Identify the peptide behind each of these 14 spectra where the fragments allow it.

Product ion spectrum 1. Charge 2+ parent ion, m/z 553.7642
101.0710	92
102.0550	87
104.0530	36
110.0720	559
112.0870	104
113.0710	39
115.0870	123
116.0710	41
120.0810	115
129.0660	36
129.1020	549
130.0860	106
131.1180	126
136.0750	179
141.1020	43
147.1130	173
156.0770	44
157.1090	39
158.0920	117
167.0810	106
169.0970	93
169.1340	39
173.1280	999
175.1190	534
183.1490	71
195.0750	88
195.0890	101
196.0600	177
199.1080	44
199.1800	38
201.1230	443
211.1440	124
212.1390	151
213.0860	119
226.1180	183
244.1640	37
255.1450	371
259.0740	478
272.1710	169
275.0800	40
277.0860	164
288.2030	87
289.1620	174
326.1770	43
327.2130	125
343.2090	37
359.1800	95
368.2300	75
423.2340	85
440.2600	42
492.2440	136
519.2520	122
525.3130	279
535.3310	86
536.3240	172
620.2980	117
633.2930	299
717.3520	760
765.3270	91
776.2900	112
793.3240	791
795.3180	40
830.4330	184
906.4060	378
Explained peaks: 102.0550 [E immonium], 112.0870 [R-17 immonium], 157.1090 [y1-18], 158.0920 [y1-17], 173.1280 [a2], 175.1190 [y1], 201.1230 [b2], 289.1620 [y2], 519.2520 [y4], 633.2930 [y5], 776.2900 [y6-17], 793.3240 [y6], 906.4060 [y7]
Interpretation: SLIC[Carbamidomethyl]NTENR - 99%

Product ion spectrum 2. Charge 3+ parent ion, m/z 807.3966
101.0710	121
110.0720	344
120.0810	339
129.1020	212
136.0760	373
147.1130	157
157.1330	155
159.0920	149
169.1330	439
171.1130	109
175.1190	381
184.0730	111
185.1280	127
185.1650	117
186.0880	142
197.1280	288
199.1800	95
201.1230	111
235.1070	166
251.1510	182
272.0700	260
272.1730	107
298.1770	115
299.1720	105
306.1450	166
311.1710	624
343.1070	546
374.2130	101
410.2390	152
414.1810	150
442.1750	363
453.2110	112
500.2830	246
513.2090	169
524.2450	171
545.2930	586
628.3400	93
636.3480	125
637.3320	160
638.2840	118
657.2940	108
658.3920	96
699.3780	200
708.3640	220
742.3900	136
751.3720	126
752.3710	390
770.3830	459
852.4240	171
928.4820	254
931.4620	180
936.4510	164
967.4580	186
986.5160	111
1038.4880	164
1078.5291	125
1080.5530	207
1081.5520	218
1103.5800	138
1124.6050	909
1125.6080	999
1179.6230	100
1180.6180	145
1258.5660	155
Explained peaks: 101.0710 [Q immonium], 110.0720 [H immonium], 136.0760 [Y immonium], 175.1190 [y1], 374.2130 [y3], 636.3480 [y5], 638.2840 [b6], 751.3720 [b7], 852.4240 [y7], 936.4510 [b9], 967.4580 [y8], 1038.4880 [y9], 1258.5660 [y11]
Interpretation: GHQSVEIGQLLGYADSEYVAQR - 90%

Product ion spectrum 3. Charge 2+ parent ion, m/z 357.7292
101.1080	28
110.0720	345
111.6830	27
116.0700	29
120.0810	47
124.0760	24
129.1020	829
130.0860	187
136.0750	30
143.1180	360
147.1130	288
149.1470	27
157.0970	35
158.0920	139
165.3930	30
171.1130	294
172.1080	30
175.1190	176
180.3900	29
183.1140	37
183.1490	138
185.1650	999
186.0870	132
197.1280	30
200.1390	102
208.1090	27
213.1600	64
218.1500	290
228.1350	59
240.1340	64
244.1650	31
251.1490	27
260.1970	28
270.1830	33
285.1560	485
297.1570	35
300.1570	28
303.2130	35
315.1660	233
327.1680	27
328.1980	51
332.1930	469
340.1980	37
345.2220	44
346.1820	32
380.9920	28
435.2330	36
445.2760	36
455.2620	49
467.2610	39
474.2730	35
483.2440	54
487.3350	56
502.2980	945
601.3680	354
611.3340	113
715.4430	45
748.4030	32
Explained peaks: 101.1080 [K immonium], 129.1020 [y1-18], 130.0860 [y1-17], 143.1180 [int. GI-28], 147.1130 [y1], 157.0970 [int. VG], 158.0920 [int. NA-28], 171.1130 [int. GI], 185.1650 [a2], 186.0870 [int. NA], 200.1390 [y2-18], 213.1600 [b2], 218.1500 [y2], 228.1350 [int. IN], 270.1830 [b3], 285.1560 [int. GIN], 315.1660 [y3-17], 332.1930 [y3], 445.2760 [y4], 502.2980 [y5], 601.3680 [y6]
Interpretation: IVGINAK - 99%

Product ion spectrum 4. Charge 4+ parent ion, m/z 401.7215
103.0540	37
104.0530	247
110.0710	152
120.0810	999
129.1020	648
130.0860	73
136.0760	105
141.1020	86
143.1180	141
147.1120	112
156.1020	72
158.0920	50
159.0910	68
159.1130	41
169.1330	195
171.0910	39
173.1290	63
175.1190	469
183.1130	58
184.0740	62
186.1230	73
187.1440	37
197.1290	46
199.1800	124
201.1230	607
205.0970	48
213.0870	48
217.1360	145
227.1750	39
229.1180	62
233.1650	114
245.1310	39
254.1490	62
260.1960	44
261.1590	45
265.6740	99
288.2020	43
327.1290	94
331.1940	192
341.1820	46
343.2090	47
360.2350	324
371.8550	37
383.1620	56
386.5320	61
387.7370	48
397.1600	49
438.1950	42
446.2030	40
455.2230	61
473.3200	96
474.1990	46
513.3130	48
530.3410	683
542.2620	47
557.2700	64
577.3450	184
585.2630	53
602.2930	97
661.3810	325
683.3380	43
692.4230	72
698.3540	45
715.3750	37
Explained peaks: 104.0530 [M immonium], 120.0810 [F immonium], 158.0920 [y1-17], 175.1190 [y1], 186.1230 [int. GK], 201.1230 [a2], 213.0870 [int. PD], 217.1360 [int. LM-28], 229.1180 [b2], 233.1650 [int. FL-28], 245.1310 [int. LM], 261.1590 [int. FL], 265.6740 [y5(2+)], 327.1290 [int. PDN], 331.1940 [y6(2+)], 341.1820 [int. KPD], 343.2090 [y3-17], 360.2350 [y3], 387.7370 [y7(2+)], 455.2230 [int. KPDN], 473.3200 [y4], 474.1990 [int. PDNF], 513.3130 [y5-17], 530.3410 [y5], 557.2700 [b10-18(2+)], 661.3810 [y6], 683.3380 [b6], 715.3750 [b13(2+)]
Interpretation: DIKPDNFLMGIGKR - 99%

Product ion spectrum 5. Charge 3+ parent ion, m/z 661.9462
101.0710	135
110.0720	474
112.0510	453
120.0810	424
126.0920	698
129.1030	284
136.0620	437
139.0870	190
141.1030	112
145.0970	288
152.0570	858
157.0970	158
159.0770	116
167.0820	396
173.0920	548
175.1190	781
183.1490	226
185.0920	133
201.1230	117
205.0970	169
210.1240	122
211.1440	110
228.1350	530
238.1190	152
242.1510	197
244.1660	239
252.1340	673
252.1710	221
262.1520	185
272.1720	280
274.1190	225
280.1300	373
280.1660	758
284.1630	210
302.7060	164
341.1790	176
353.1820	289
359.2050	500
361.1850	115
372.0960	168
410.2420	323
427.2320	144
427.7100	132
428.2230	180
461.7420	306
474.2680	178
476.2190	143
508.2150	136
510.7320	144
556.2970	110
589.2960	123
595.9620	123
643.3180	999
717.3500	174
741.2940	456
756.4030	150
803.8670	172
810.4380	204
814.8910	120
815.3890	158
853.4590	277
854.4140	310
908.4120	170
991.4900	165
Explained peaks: 101.0710 [Q immonium], 175.1190 [y1], 210.1240 [b2-18], 228.1350 [b2], 272.1720 [y2], 359.2050 [y3], 428.2230 [y4-98], 643.3180 [y7-98], 741.2940 [y7]
Interpretation: VQIPDDSDSGSAAGSAS[Phospho]SPR - 65%; else VQIPDDSDSGSAAGS[Phospho]ASSPR - 15%; else VQIPDDSDSGSAAGSASS[Phospho]PR - 10%
Positional isomers that this scan does not fully resolve.

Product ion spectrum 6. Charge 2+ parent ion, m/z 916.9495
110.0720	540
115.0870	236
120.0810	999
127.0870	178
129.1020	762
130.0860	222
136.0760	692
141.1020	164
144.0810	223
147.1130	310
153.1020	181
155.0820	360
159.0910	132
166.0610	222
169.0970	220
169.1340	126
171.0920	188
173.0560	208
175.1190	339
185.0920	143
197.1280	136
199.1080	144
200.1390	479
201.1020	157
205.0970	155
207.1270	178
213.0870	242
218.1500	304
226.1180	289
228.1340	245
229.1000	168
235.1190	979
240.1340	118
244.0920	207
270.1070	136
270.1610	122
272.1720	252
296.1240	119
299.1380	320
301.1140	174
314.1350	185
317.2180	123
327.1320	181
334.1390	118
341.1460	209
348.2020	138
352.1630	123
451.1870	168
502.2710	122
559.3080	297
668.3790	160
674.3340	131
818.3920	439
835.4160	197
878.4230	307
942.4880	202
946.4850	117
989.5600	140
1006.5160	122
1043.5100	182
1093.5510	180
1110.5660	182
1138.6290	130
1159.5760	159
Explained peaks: 110.0720 [H immonium], 120.0810 [F immonium], 129.1020 [y1-18], 130.0860 [y1-17], 136.0760 [Y immonium], 147.1130 [y1], 200.1390 [y2-18], 218.1500 [y2], 299.1380 [a2], 317.2180 [y3], 327.1320 [b2], 348.2020 [int. PHL], 352.1630 [int. GFF], 668.3790 [y6], 674.3340 [b5], 835.4160 [y14(2+)], 1159.5760 [y10]
Interpretation: YYPHLYNVDGFFVAK - 99%

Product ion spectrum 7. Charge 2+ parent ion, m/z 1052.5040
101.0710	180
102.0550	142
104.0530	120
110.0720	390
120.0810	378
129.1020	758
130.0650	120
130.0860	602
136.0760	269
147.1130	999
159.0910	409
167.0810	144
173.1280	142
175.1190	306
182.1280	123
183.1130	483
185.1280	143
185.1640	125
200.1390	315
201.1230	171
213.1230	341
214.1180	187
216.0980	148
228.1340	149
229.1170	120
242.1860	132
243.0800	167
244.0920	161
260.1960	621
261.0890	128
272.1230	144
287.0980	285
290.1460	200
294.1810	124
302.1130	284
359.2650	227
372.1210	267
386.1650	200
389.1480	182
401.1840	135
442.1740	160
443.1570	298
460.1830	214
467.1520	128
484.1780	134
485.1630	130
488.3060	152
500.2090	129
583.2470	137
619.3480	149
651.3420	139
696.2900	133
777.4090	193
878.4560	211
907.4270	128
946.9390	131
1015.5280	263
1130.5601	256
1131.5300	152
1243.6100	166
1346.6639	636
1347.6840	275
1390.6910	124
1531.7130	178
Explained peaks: 101.0710 [a1], 102.0550 [E immonium], 104.0530 [M immonium], 120.0810 [F immonium], 175.1190 [y1], 214.1180 [int. AAA], 243.0800 [b2-17], 290.1460 [y2], 372.1210 [b3-17], 389.1480 [b3], 442.1740 [b4-18], 443.1570 [b4-17], 460.1830 [b4], 907.4270 [y9], 1346.6639 [y14]
Interpretation: QMEAIGQPSAALFAAAAADDR - 90%

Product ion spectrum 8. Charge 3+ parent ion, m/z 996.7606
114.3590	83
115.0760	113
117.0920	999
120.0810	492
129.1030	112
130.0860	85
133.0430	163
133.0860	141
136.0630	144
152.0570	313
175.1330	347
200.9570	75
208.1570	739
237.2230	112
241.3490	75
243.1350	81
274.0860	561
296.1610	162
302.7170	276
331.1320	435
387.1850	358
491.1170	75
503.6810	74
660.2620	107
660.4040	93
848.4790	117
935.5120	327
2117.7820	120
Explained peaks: 120.0810 [F immonium], 129.1030 [y1-18], 130.0860 [y1-17], 133.0430 [C(cam) immonium], 274.0860 [b2], 660.4040 [y6], 848.4790 [y8], 935.5120 [y9]
Interpretation: [Acetyl]-AC[Carbamidomethyl]IIDKFS[Phospho]DDES[Phospho]DLELSTSTLDALK - 45%

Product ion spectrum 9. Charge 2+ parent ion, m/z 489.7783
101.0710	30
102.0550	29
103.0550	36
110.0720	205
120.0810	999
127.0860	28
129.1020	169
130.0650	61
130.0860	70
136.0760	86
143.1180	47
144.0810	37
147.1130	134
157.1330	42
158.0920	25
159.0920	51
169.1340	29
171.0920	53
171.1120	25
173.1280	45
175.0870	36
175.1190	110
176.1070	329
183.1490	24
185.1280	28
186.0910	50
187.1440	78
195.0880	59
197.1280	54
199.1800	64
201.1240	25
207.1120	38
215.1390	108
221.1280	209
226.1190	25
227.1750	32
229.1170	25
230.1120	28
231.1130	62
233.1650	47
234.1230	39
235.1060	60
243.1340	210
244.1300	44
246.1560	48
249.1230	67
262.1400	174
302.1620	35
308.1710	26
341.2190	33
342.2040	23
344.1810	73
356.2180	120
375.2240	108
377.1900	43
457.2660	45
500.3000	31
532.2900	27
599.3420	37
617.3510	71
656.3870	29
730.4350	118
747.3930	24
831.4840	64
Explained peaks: 102.0550 [E immonium], 120.0810 [F immonium], 129.1020 [y1-18], 130.0860 [y1-17], 147.1130 [y1], 187.1440 [int. TL-28], 197.1280 [int. TL-18], 199.1800 [int. LI-28], 201.1240 [int. ID-28], 215.1390 [int. TL], 221.1280 [a2], 227.1750 [int. LI], 229.1170 [int. ID], 231.1130 [b2-18], 243.1340 [int. LE], 244.1300 [y2-18], 249.1230 [b2], 262.1400 [y2], 342.2040 [int. LID], 344.1810 [int. TLE], 356.2180 [int. LEL], 375.2240 [y3], 457.2660 [int. TLEL], 599.3420 [y5-18], 617.3510 [y5], 730.4350 [y6], 831.4840 [y7]
Interpretation: FTLELIDK - 99%

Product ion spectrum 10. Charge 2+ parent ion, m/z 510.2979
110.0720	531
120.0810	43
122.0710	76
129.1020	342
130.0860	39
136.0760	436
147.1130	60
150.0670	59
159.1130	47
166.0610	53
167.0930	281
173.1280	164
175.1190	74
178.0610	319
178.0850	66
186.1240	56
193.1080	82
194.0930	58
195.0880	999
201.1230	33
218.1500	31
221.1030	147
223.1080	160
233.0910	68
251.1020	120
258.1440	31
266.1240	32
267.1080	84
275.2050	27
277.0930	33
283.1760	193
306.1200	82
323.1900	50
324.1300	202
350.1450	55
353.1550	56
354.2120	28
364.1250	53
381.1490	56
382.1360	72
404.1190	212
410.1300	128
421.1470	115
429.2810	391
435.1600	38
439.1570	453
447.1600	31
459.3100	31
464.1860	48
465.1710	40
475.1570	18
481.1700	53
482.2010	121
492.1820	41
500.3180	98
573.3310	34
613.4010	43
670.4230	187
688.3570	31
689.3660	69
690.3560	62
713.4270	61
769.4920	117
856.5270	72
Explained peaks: 129.1020 [y1-18], 130.0860 [y1-17], 136.0760 [Y immonium], 147.1130 [y1], 223.1080 [a2], 233.0910 [b2-18], 251.1020 [b2], 275.2050 [y2], 283.1760 [int. PGK], 354.2120 [int. APGK], 429.2810 [y4], 500.3180 [y5], 613.4010 [y6], 670.4230 [y7], 769.4920 [y8], 856.5270 [y9]
Interpretation: YSVGLAPGKK - 99%

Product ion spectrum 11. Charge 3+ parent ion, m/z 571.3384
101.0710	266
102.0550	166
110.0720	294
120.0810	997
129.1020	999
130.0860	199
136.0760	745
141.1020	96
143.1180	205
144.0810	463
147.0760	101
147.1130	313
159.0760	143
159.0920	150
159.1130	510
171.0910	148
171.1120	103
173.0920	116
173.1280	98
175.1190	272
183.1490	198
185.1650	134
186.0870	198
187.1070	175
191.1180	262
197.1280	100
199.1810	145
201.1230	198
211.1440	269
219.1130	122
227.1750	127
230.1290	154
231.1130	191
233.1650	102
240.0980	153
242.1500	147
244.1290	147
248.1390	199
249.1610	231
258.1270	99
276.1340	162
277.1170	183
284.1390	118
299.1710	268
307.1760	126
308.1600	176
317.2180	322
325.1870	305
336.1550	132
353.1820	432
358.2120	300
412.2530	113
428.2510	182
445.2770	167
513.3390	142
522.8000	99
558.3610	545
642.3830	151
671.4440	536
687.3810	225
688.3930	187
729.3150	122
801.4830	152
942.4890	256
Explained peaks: 101.0710 [Q immonium], 102.0550 [E immonium], 129.1020 [y1-18], 130.0860 [y1-17], 147.1130 [y1], 159.0760 [b2], 159.1130 [y3(2+)], 299.1710 [int. LQG], 317.2180 [y3], 412.2530 [int. ILQG], 428.2510 [y4-17], 445.2770 [y4], 513.3390 [b5], 558.3610 [y5], 642.3830 [b6], 671.4440 [y6], 942.4890 [b9]
Interpretation: TGIKIEGQDVILQGIK - 99%

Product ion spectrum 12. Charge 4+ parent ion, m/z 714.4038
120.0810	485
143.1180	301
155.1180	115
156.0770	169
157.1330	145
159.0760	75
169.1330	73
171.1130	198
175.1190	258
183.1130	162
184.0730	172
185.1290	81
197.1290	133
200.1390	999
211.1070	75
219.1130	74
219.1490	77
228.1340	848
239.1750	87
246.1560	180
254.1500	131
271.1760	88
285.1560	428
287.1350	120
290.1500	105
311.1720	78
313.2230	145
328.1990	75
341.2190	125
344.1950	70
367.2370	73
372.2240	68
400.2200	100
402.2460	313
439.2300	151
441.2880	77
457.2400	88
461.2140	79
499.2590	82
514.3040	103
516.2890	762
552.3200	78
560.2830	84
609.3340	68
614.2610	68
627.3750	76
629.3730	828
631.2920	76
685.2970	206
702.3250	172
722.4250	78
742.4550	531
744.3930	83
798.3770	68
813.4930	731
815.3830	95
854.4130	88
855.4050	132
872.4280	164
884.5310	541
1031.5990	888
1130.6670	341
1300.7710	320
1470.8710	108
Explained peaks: 120.0810 [F immonium], 143.1180 [int. LG-28], 157.1330 [int. AI-28], 159.0760 [int. SA], 171.1130 [int. LG], 175.1190 [y1], 185.1290 [int. AI], 200.1390 [a2], 211.1070 [b2-17], 219.1130 [int. FA], 228.1340 [b2], 246.1560 [y2], 285.1560 [b3], 287.1350 [int. GSAA], 290.1500 [int. FAA], 328.1990 [y3-17], 341.2190 [int. LLN], 402.2460 [y4], 499.2590 [y5-17], 516.2890 [y5], 614.2610 [b7-17], 629.3730 [y6], 631.2920 [b7], 685.2970 [b8-17], 702.3250 [b8], 742.4550 [y7], 798.3770 [b9-17], 813.4930 [y8], 854.4130 [b10-18], 855.4050 [b10-17], 872.4280 [b10], 884.5310 [y9], 1031.5990 [y10], 1130.6670 [y11], 1300.7710 [y13], 1470.8710 [y15]
Interpretation: NLGMGSAAIGLTGAGIGIGLVFAALLNGVAR - 99%

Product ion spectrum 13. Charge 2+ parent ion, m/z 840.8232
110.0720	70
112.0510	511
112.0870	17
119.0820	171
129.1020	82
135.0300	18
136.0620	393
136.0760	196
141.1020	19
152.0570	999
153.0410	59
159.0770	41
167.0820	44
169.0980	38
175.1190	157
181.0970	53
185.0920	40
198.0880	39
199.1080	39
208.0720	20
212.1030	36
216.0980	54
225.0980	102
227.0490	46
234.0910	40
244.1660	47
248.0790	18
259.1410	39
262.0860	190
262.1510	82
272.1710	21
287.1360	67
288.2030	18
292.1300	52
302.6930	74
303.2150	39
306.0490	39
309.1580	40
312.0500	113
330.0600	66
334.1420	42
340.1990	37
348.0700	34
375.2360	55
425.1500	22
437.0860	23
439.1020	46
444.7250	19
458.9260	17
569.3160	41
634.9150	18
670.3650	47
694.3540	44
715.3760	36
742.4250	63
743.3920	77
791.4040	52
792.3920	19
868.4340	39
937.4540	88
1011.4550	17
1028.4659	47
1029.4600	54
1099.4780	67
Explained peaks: 112.0870 [R-17 immonium], 159.0770 [b2], 175.1190 [y1], 198.0880 [b3-18], 216.0980 [b3], 259.1410 [a4], 287.1360 [b4], 288.2030 [y2]
Interpretation: GTGAVPT[Phospho]ES[Phospho]DC[Carbamidomethyl]GTLR - 50%; else GTGAVPT[Phospho]ESDC[Carbamidomethyl]GT[Phospho]LR - 20%; else GTGAVPTES[Phospho]DC[Carbamidomethyl]GT[Phospho]LR - 20%
Positional isomers that this scan does not fully resolve.

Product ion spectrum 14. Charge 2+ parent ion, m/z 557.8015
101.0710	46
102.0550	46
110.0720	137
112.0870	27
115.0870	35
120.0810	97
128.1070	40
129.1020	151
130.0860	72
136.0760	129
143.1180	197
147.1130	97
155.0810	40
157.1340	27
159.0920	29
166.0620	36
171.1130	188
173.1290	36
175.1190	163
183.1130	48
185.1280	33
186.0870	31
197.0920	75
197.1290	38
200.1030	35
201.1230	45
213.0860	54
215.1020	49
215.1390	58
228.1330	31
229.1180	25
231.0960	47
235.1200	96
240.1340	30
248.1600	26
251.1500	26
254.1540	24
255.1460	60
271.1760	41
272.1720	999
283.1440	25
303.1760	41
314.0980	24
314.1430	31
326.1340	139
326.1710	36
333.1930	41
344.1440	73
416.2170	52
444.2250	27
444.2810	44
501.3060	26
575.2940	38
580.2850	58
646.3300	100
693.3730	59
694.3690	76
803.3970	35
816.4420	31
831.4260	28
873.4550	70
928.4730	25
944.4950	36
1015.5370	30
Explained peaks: 101.0710 [Q immonium], 129.1020 [y1-18], 130.0860 [y1-17], 143.1180 [a2], 147.1130 [y1], 159.0920 [W immonium], 171.1130 [b2], 186.0870 [int. AGG], 200.1030 [int. AAG], 228.1330 [int. GGI], 333.1930 [y2], 444.2250 [y3-17], 575.2940 [y4], 646.3300 [y5], 816.4420 [y7], 873.4550 [y8], 944.4950 [y9], 1015.5370 [y10]
Interpretation: VAAGGIANQWK - 99%

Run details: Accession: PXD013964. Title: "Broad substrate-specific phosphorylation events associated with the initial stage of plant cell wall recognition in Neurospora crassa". Origin (species): Neurospora crassa. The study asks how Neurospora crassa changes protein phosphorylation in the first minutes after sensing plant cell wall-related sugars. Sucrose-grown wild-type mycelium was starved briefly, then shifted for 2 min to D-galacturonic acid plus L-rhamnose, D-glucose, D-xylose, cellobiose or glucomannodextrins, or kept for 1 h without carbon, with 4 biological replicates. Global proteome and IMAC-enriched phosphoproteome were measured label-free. Enzyme used for proteolysis: trypsin. The data come from Q Exactive.